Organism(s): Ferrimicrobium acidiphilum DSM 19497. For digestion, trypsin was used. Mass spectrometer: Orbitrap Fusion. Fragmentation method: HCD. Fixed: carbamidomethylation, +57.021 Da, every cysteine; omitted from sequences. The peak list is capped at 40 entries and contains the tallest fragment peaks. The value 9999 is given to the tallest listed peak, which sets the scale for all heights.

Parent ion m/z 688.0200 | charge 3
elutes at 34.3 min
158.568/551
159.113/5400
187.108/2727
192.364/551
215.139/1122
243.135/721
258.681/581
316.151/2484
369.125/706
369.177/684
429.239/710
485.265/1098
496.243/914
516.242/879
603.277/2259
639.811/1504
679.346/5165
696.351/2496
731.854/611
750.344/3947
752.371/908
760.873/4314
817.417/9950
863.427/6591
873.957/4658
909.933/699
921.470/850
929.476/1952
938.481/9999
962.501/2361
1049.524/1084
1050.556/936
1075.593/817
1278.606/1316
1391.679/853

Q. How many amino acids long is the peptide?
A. Peptide length = 17 residues.

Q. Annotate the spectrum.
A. y7 921.470 | y8 +Q 1049.524 | y10 +ND 1278.606 | y10++ 639.811 | y11 +L 1391.679 | y11++ 696.351 | y12++ +E 760.873 | y13++ +L 817.417 | y14++ +I 873.957 | y15++ +E 938.481 | b2 +SV 187.108 | b3 +E 316.151 | b4 +I 429.239 | y12-NH3++ 752.371 | y15-H2O++ 929.476 | a2 159.113 | int EI-CO 215.139 | int EI 243.135 | int EILE 485.265

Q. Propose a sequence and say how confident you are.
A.
#1 SVEILELNDQNFDERIK (99%)

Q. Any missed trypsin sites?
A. 1 found, after R15.

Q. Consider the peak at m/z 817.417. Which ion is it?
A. The identity of the m/z 817.417 peak is y13++: the last 13 residues (LELNDQNFDERIK), charge 2+.